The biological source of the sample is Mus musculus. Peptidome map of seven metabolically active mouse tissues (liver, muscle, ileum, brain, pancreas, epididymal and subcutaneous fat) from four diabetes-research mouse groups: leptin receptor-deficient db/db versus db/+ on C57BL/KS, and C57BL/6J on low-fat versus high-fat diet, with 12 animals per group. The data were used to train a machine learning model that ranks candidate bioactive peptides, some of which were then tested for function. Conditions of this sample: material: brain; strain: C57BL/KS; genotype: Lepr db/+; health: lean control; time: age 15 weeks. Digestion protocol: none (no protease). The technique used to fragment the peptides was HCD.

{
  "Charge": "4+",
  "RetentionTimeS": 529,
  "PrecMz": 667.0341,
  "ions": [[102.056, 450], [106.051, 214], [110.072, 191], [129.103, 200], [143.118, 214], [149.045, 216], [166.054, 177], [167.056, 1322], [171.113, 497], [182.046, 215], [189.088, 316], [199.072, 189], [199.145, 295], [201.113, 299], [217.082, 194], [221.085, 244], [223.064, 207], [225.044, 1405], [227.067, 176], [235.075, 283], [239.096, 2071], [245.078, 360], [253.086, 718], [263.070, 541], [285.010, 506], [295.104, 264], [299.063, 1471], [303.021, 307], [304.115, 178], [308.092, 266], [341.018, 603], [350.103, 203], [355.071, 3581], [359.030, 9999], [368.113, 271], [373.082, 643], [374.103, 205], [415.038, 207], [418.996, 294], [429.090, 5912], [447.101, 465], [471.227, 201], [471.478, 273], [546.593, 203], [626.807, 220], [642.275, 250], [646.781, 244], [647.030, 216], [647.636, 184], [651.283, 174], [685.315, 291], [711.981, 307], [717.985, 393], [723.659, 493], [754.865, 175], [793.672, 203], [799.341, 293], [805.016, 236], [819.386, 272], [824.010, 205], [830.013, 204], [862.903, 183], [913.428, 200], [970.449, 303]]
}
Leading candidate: LGTGDNRAKDSHQQESTNNDEDM[+15.9949]S - 90%
Elemental formula: C101H161N35O48S
Precursor mass error: +4.5 ppm
Protein: Proenkephalin-A (Penk, P22005)
Position in protein: 161-184
Measured neutral mass: 2664.107 Da
Residues the ladder does not order: L1-G2, T3-H12
Interpreted peaks:
Imm-E 102.06
y1 106.05
Imm-H 110.07
a2 143.12
b2 171.11
y2-CH4SO 189.09
y2-H2O 235.08
y2 253.09
y3-CH4SO 304.12
y3-H2O 350.10
y3 368.11
b15^3+ 546.59
b12^2+ 626.81
b19^3+ 685.32
b20^3+ 723.66
b14^2+ 754.87
b22^3+ 805.02
b15^2+ 819.39
b16^2+ 862.90
b17^2+ 913.43
b18^2+ 970.45